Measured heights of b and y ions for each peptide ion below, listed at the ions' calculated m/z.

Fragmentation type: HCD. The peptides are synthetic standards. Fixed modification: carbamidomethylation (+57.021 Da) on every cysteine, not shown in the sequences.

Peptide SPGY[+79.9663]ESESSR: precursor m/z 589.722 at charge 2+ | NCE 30
185.092 9 b2
242.114 7 b3
262.151 2 y2
349.183 6 y3
478.226 4 y4
485.143 5 b4
497.679 6 y8++
546.206 100 y9++
565.258 13 y5
614.186 2 b5
694.300 17 y6
830.260 1 b7
937.330 10 y7
994.351 35 y8

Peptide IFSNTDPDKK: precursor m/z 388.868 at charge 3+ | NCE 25
138.108 4 y2++
147.113 9 y1
244.147 28 y4++
261.160 14 b2
275.208 24 y2
348.192 1 b3
352.185 2 y6++
390.235 4 y3
409.206 13 y7++
452.722 72 y8++
462.235 3 b4
487.287 71 y4
526.256 100 y9++
563.282 3 b5
602.314 10 y5
678.309 1 b6
703.362 21 y6
817.405 16 y7
904.437 11 y8

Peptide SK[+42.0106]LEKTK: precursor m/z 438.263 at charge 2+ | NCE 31
147.113 33 y1
248.160 21 y2
258.145 65 b2
371.229 25 b3
376.255 22 y3
394.747 32 y6++
500.271 4 b4
505.298 27 y4
618.382 100 y5
628.366 2 b5
729.414 8 b6
788.488 5 y6

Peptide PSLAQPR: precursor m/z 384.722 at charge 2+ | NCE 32
175.119 7 y1
185.092 16 b2
272.172 11 y2
298.176 2 b3
369.213 1 b4
400.230 6 y3
471.267 31 y4
584.352 41 y5
671.383 100 y6

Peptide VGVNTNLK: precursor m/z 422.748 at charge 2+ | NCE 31
147.113 52 y1
157.097 24 b2
256.166 2 b3
260.197 37 y2
344.703 2 y6++
374.240 13 y3
475.287 17 y4
589.330 44 y5
688.399 23 y6
698.383 2 b7
745.420 100 y7

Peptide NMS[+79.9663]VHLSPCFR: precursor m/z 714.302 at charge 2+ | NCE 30
175.119 8 y1
246.091 11 b2
322.187 3 y2
413.089 5 b3
458.727 45 y7++
482.218 2 y3
508.261 42 y8++
579.271 57 y4
591.760 8 y9++
649.216 9 b5
666.303 100 y5
762.300 6 b6
779.387 80 y6
849.332 6 b7
916.446 85 y7
1015.514 37 y8
1182.513 4 y9

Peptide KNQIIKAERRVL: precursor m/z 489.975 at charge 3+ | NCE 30
272.190 6 y4++
492.819 9 y8++
549.361 11 y9++
613.391 31 y10++
670.412 100 y11++

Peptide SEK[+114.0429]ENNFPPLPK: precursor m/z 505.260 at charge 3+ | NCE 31
147.113 8 y1
217.082 9 b2
244.166 24 y2
276.181 14 y5++
351.656 1 b5++
357.250 3 y3
408.678 5 b6++
454.302 17 y4
459.220 4 b3
482.212 2 b7++
551.355 100 y5
579.265 1 b9++
588.262 4 b4
649.349 3 y10++
698.424 8 y6
702.305 4 b5
812.466 2 y7
816.348 11 b6
963.417 2 b7

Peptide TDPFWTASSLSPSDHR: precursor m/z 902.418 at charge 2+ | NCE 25
175.119 3 y1
312.178 17 y2
314.135 4 b3
461.203 6 b4
611.290 18 y5
647.282 18 b5
672.321 9 y12++
698.322 22 y6
748.330 9 b6
794.381 100 y14++
811.406 8 y7
819.367 7 b7
851.895 4 y15++
898.438 14 y8
906.399 5 b8
985.470 25 y9
993.431 4 b9
1056.507 22 y10
1157.555 40 y11
1193.547 3 b11
1343.634 19 y12
1490.702 3 y13